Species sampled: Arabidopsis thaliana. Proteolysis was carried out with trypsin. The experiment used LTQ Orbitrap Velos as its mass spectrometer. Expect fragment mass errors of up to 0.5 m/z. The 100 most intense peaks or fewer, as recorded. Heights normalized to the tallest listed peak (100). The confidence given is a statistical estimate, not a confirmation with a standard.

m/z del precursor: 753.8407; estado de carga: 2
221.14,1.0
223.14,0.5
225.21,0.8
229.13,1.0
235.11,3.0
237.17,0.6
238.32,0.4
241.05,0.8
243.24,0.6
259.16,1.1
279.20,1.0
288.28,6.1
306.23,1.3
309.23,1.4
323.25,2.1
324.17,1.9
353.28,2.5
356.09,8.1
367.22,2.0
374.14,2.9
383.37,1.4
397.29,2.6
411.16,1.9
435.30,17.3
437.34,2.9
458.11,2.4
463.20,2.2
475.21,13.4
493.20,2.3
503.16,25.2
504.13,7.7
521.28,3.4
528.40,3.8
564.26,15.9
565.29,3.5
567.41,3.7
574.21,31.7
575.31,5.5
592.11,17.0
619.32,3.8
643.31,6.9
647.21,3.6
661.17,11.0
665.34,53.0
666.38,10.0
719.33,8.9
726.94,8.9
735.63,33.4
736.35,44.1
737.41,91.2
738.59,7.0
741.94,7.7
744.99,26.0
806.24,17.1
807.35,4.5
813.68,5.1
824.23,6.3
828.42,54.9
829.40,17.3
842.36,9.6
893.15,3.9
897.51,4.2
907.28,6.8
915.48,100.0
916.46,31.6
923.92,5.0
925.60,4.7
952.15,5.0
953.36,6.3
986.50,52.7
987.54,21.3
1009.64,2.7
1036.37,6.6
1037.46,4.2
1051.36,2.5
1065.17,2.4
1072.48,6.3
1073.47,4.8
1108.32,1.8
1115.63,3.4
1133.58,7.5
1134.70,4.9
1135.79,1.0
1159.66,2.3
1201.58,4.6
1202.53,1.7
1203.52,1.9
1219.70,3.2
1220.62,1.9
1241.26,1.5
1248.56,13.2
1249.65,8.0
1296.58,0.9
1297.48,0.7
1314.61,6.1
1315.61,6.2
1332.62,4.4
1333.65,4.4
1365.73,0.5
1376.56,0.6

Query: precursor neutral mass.
The value is 1505.667 Da, the product of (m/z − 1.00728) and 2.

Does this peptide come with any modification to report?
Negative.

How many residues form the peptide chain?
12 residues in total.

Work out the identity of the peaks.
[(288.28, "y(2) +LR"), (435.30, "y(3) +F"), (564.26, "y(4) +E"), (665.34, "y(5) +T"), (828.42, "y(6) +Y"), (915.48, "y(7) +S"), (986.50, "y(8) +A"), (1133.58, "y(9) +F"), (567.41, "y(9)++"), (1248.56, "y(10) +D"), (374.14, "b(3) +EED"), (521.28, "b(4) +F"), (592.11, "b(5) +A"), (842.36, "b(7) +SY"), (1072.48, "b(9) +TE"), (1332.62, "b(11) +FL"), (897.51, "y(7)-H2O"), (1115.63, "y(9)-H2O"), (356.09, "b(3)-H2O"), (503.16, "b(4)-H2O"), (574.21, "b(5)-H2O"), (661.17, "b(6)-H2O"), (824.23, "b(7)-H2O"), (1201.58, "b(10)-H2O"), (1314.61, "b(11)-H2O"), (493.20, "a(4)"), (744.99, "parent-H2O++"), (565.29, "y(4) M+1"), (575.31, "b(5)-H2O M+1"), (666.38, "y(5) M+1"), (829.40, "y(6) M+1"), (916.46, "y(7) M+1"), (987.54, "y(8) M+1"), (1073.47, "b(9) M+1"), (1134.70, "y(9) M+1"), (1202.53, "b(10)-H2O M+1"), (1249.65, "y(10) M+1"), (1333.65, "b(11) M+1")]

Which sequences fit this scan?
1. EEDFASYTEFLR, 99%

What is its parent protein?
Flowering time control protein FPA (FPA, Q8LPQ9), residues 503 to 514; it is shared, with other genes numbering 4.